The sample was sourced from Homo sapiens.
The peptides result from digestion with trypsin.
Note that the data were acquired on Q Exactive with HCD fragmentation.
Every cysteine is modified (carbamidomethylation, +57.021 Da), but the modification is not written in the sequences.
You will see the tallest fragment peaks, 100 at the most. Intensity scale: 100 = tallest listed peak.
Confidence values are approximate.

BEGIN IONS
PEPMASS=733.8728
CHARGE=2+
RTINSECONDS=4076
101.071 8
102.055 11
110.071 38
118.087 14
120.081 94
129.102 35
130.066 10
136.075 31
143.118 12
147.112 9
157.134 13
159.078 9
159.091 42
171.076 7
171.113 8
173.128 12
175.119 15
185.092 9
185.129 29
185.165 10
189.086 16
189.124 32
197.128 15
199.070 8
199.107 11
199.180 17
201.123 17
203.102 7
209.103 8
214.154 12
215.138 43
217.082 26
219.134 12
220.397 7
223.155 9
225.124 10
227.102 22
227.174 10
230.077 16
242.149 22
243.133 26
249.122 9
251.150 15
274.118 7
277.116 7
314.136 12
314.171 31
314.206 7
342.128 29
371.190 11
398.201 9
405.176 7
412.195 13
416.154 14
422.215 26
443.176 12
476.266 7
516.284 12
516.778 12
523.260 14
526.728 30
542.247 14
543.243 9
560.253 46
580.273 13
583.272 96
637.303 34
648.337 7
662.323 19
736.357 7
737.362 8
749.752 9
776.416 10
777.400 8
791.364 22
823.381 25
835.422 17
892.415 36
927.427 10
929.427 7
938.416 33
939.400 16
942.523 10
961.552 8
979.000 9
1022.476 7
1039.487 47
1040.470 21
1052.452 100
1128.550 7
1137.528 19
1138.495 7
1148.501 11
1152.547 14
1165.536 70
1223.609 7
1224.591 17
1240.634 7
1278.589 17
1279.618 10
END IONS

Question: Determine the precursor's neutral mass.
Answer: From (m/z − 1.00728) × 2 we get 1465.731 Da.

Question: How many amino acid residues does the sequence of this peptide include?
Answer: Length: 15 residues.

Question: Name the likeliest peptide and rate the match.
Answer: HAGGVTGGWDNLLAV [99%]

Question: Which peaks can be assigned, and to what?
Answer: 118.087 [y(1)], 189.124 [y(2)], 209.103 [b(2)], 422.215 [b(5)], 523.260 [b(6)], 580.273 [b(7)], 637.303 [b(8)], 823.381 [b(9)], 412.195 [b(9)^2], 938.416 [b(10)], 1052.452 [b(11)], 526.728 [b(11)^2], 1165.536 [b(12)], 583.272 [b(12)^2], 171.113 [y(2)-H2O], 1240.634 [y(13)-H2O], 1148.501 [b(12)-NH3], 416.154 [int. WDN], 110.071 [immonium H], 159.091 [immonium W]

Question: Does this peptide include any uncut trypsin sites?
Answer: There are none.

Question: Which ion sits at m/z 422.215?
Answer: That's b(5) at m/z 422.215, in other words the first 5 residues (HAGGV), charge 1+.